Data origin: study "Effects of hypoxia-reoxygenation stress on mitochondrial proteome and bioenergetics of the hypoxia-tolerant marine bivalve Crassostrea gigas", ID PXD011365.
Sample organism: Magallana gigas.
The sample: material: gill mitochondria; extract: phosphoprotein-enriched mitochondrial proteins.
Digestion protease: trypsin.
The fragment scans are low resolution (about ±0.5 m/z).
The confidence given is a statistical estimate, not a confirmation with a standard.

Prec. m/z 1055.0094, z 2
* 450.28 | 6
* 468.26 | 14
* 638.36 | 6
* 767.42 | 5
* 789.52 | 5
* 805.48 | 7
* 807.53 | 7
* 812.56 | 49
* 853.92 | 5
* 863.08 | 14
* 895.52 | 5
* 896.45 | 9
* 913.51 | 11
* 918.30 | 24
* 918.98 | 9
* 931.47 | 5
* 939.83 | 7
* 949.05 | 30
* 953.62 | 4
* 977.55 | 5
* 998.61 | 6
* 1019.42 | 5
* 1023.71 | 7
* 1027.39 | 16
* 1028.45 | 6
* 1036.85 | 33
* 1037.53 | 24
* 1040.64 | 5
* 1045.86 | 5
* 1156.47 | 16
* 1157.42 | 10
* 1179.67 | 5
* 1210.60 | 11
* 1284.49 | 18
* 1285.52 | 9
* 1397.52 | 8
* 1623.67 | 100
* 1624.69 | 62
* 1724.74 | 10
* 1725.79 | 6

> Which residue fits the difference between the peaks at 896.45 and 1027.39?
The gap comes to 130.94. The residue that fits is methionine (M), residue mass 131.04.

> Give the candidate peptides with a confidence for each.
IVATTPELQEMEESMSSVK
Conf.: 99%

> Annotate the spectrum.
1623.67 y(14); 1624.69 y(14)+i; 812.56 y(14)^2; 949.05 y(17)^2; 1284.49 y(11); 1156.47 y(10); 1027.39 y(9); 863.08 y(15)^2; 468.26 b(5)-18; 913.51 y(16)^2; 1157.42 y(10)+i; 1724.74 y(15); 896.45 y(8); 1285.52 y(11)+i; 1397.52 y(12); 807.53 b(8)-18; 998.61 y(18)^2; 1725.79 y(15)+i; 638.36 y(6); 1028.45 y(9)+i; 767.42 y(7); 1045.86 precursor-18^2; 853.92 y(15)-18^2; 953.62 b(9)

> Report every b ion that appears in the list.
b9.

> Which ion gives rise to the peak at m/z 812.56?
Peak at m/z 812.56, assigned y(14)^2: the last 14 residues (PELQEMEESMSSVK), charge 2+.